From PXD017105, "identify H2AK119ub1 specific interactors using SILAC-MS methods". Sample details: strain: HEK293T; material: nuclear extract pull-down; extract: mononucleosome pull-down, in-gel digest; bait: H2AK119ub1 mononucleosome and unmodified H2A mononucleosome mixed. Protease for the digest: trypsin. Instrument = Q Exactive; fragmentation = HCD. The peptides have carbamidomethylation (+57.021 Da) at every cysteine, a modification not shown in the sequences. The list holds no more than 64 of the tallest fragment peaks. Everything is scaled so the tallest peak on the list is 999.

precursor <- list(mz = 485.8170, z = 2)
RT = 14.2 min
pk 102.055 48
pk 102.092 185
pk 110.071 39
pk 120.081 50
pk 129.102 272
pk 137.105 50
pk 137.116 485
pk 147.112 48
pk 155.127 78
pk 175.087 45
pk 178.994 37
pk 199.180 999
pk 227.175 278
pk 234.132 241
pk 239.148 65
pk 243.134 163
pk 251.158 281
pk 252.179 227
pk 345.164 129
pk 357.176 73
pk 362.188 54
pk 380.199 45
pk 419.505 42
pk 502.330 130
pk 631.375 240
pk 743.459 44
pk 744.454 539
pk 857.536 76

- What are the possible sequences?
  1. IIIENK(+8.01)PK(+8.01) | almost certain

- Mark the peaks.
  102.055 E immonium | 137.116 y1-H2O | 155.127 y1 | 199.180 a2 | 227.175 b2 | 243.134 internal IE | 251.158 internal NK(+8.01) | 252.179 y2 | 357.176 internal IEN | 362.188 internal ENK(+8.01)-H2O | 380.199 internal ENK(+8.01) | 502.330 y4 | 631.375 y5 | 744.454 y6 | 857.536 y7

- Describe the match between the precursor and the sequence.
  The error is +0.1 ppm, given a calculated m/z of 485.8170.